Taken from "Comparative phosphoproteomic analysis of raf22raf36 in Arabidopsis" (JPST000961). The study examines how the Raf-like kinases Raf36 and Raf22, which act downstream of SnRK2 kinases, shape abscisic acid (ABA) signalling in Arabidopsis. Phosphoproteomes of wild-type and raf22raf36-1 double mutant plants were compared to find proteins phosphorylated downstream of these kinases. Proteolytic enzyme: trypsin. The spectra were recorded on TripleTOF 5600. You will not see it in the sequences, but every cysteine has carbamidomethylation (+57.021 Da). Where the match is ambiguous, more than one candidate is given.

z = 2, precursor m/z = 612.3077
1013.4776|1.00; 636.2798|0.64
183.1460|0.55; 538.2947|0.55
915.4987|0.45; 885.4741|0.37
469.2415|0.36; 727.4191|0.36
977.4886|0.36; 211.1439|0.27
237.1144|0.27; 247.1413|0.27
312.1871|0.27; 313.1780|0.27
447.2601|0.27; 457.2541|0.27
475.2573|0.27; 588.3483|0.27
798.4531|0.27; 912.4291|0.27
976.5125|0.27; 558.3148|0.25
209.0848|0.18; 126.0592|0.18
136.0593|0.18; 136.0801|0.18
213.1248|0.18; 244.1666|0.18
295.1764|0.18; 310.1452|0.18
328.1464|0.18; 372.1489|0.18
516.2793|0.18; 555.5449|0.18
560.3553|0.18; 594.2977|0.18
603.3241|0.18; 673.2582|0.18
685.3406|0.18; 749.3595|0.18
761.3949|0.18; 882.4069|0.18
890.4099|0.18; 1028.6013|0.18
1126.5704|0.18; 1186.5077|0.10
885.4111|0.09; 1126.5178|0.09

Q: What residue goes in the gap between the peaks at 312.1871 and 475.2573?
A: The spacing of 163.0702 matches tyrosine (Y), whose residue mass is 163.0633.

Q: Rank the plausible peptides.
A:
#1 PLTYIPQS[+79.9663]PK | high

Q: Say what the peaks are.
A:
183.1460: a2
211.1439: b2
244.1666: y2
312.1871: b3
447.2601: a4
457.2541: b4-H2O
475.2573: b4
538.2947: y5-H3PO4
588.3483: b5
636.2798: y5
749.3595: y6
912.4291: y7
915.4987: y8-H3PO4
1013.4776: y8
1028.6013: y9-H3PO4
1126.5704: y9